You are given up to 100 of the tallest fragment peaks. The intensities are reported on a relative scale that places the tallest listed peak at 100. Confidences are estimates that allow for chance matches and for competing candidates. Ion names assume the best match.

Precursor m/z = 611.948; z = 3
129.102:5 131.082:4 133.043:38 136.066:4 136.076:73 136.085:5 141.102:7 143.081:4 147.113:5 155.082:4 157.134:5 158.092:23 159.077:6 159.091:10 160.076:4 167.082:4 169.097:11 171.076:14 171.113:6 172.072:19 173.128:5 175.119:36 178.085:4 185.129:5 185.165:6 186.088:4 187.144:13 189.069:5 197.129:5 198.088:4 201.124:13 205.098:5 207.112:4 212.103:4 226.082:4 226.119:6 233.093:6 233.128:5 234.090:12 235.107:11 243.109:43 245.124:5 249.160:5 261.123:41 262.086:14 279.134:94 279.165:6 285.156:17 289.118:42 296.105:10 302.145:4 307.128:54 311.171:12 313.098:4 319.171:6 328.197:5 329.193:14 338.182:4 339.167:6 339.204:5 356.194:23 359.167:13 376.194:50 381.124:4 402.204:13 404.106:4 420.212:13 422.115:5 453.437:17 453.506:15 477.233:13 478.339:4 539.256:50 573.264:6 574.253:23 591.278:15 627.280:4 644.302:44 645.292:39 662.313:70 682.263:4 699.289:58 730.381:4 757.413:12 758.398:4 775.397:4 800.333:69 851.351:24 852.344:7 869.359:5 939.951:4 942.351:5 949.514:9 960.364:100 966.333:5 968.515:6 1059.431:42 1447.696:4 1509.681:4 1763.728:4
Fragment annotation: y1 +R at 175.119 | y3 +GS at 319.171 | y4 +G at 376.194 | y5 +Y at 539.256 | y6 +C(+57.02) at 699.289 | y7 +T at 800.333 | y8 +C(+57.02) at 960.364 | y9 +V at 1059.431 | b2 +(+42.01)-TY at 307.128 | b3 +L at 420.212 | b4 +G at 477.233 | b5 +N at 591.278 | b6 +A at 662.313 | b7 +L at 775.397 | y1-NH3 at 158.092 | y2-NH3 at 245.124 | y3-NH3 at 302.145 | y4-NH3 at 359.167 | y5-H2O(2+) at 261.123 | y6-NH3 at 682.263 | y8-H2O at 942.351 | y14-H2O at 1509.681 | b2-H2O at 289.118 | b3-H2O at 402.204 | b5-H2O at 573.264 | b5-NH3 at 574.253 | b6-H2O at 644.302 | b6-NH3 at 645.292 | a2 at 279.134 | internal AL-CO at 157.134 | internal LG at 171.113 | internal GN at 172.072 | internal AL at 185.129 | internal NA at 186.088 | internal C(+57.02)T-CO at 234.090 | internal GNA at 243.109 | internal C(+57.02)T at 262.086 | internal LGN at 285.156 | internal LGNA at 356.194 | internal C(+57.02)YG at 381.124 | internal C(+57.02)TC(+57.02)-H2O at 404.106 | internal C(+57.02)TC(+57.02) at 422.115 | imm. C(cam) at 133.043 | imm. Y at 136.076
Sequence: (+42.01)-TYLGNALVC(+57.02)TC(+57.02)YGGSR (confidence 0.99)
Elemental formula: C77H120N22O26S2
Intensity explained: 76%
Species: Homo sapiens
Observed mass: 1832.822 Da
Order not fixed by the main ion series: T1-Y2, G14-S15

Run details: The material is from Homo sapiens. Conditions of this sample: health: Merkel cell carcinoma; material: extracellular vesicles (exosomes) from cell culture; strain: MCC13. Digestion of the proteins employed trypsin. The fragments were produced by HCD.